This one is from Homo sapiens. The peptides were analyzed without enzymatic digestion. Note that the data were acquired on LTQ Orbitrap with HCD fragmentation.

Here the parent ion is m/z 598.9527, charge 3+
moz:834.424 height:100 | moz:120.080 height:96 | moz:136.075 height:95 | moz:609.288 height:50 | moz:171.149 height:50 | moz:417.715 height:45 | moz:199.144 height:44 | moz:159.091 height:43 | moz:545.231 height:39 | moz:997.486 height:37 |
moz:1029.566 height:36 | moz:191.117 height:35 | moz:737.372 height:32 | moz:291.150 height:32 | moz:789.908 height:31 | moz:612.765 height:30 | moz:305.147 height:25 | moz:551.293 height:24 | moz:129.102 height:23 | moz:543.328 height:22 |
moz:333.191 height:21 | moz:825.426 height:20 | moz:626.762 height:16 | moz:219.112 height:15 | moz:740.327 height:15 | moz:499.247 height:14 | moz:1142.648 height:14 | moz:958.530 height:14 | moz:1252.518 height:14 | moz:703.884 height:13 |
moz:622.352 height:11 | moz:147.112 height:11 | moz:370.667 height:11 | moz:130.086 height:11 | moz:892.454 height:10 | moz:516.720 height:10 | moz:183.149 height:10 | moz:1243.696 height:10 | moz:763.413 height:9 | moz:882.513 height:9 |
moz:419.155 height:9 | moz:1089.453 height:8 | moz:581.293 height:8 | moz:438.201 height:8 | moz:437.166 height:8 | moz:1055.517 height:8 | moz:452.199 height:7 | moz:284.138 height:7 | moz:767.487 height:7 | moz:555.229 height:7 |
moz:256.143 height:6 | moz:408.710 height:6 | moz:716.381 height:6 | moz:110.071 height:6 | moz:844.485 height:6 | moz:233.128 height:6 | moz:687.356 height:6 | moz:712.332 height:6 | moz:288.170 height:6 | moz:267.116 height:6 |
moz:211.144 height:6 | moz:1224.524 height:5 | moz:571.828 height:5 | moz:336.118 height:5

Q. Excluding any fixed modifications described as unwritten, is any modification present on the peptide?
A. Yes, the peptide bears cyclisation to pyroglutamate on the N-terminus.

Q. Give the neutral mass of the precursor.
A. 1793.836 Da, i.e. (m/z − 1.00728) × 3.

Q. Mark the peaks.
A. y1 at 147.112, y2 at 333.191, y4 at 543.328, y6 at 763.413, y7 at 892.454, y8 at 1055.517, b5 at 609.288, b5++ at 305.147, b6 at 740.327, b6++ at 370.667, b7++ at 452.199, b8++ at 516.720, b9 at 1089.453, b9++ at 545.231, b10 at 1252.518, b10++ at 626.762, y1-H2O at 129.102, y1-NH3 at 130.086, a5 at 581.293, a6 at 712.332, a10 at 1224.524, int. PL-CO at 183.149, int. PL at 211.144, imm H at 110.071, imm F at 120.080, imm Y at 136.075, imm W at 159.091

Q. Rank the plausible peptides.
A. (-17.03)-QGRFHMYEGYPLWK [firm]
Likely co-fragmented peptide: FAGDYTIANARKLIDE, charge 3, m/z 599.64; its peaks: b2 at 219.112, y7 at 844.485, y8 at 958.530, y9 at 1029.566, y10 at 1142.648, y11 at 1243.696